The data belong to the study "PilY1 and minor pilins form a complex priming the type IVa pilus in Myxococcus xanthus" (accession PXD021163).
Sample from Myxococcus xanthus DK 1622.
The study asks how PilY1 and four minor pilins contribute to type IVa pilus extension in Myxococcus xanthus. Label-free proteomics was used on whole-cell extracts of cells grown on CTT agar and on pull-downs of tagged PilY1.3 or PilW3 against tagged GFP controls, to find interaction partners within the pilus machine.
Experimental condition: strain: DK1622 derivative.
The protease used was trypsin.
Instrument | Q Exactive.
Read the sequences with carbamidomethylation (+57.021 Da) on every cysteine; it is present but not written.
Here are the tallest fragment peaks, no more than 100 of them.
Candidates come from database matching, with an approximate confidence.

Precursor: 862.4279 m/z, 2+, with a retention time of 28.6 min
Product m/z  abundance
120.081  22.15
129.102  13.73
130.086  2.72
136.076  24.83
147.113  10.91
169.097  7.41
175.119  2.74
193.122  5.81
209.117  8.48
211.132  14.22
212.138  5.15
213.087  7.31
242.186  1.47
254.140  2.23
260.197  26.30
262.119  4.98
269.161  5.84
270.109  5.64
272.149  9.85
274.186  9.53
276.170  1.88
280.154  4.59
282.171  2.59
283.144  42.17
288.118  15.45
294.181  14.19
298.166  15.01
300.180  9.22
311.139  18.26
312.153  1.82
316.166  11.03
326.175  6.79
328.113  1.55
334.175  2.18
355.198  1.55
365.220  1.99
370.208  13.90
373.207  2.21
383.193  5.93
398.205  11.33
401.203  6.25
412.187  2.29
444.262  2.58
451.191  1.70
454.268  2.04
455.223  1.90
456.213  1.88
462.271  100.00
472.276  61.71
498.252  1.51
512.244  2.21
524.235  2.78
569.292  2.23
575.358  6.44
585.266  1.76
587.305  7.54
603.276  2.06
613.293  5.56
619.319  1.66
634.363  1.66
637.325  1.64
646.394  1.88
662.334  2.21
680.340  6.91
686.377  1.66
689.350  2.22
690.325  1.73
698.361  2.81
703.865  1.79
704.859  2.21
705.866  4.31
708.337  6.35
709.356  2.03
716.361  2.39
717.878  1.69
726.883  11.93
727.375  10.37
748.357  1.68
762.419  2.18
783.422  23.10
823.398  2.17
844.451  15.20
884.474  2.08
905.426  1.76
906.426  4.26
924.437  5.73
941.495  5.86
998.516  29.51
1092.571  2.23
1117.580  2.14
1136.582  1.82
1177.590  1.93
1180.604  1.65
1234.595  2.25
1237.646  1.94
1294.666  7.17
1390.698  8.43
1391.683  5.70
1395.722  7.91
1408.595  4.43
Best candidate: FYTGGTVGGTPVDPDIK
Probability: 0.99
Theoretical neutral mass: 1722.8465 Da
Precursor mass error: -3.0 ppm
Explained intensity: 43%
Bond coverage: 11 of 16
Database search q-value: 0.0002
Measured neutral mass: 1722.841 Da
Peak annotations: Imm-F = 120.081; y1-H2O = 129.102; y1-NH3 = 130.086; Imm-Y = 136.076; y1 = 147.113; internal DP = 213.087; y2-H2O = 242.186; y2 = 260.197; a2 = 283.144; b2 = 311.139; internal PVD = 312.153; internal DPD = 328.113; internal GTPV = 355.198; b3 = 412.187; y4-H2O = 454.268; y4 = 472.276; internal PVDPD = 524.235; y5-H2O = 569.292; y5 = 587.305; y13-H2O²⁺ = 619.319; y6 = 686.377; y15-H2O²⁺ = 698.361; b7-H2O = 708.337; y7 = 783.422; y8 = 884.474; y9 = 941.495; y10 = 998.516; y13-H2O = 1237.646; y14-H2O = 1294.666; y15-H2O = 1395.722